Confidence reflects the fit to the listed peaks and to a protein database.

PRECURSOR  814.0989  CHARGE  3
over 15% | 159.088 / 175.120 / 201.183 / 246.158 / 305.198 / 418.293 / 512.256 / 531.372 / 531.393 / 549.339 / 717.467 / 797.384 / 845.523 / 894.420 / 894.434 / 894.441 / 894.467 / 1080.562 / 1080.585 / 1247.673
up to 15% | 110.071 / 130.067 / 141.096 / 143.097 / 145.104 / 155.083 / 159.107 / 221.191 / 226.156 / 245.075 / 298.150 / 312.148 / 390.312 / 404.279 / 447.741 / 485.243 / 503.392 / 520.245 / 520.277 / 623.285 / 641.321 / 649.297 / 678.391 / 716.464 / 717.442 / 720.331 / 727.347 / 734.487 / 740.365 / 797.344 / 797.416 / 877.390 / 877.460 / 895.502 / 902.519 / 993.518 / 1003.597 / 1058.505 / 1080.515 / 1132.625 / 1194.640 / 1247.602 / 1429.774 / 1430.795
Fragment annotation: {"y1+ +R": 175.120, "y2+ +A": 246.158, "y4+ +HE": 512.256, "y6+ +VE": 740.365, "y7+ +G": 797.384, "y8+ +P": 894.441, "y9+ +V": 993.518, "y10+ +S": 1080.562, "b1+ +(itraq8)-I": 418.293, "b2+ +L": 531.372, "b3+ +W": 717.467, "b4+ +Q": 845.523, "b6+ +GT": 1003.597, "b7+ +E": 1132.625, "b8+ +D": 1247.673, "y5-H2O+": 623.285, "y5-H2O++": 312.148, "b10-H2O+": 1429.774, "a2+": 503.392, "int. PG": 155.083, "int. PGVEHE": 649.297, "imm H": 110.071}
Hits:
* (itraq8)-ILWQGTEDLSVPGVEHEAR: 99%
Modifications: an iTRAQ 8-plex tag on the N-terminus; Monoisotopic mass: 2439.2701 Da; Intensity explained: 49%; Bonds covered: 15 of 18; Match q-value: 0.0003; Observed mass: 2439.275 Da

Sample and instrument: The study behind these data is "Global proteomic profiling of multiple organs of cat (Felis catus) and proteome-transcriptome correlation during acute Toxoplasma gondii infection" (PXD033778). Sampled organism(s): Felis catus. Conditions of this sample: time: 7 days post-infection. Cleaved with trypsin. Instrument | TripleTOF 5600.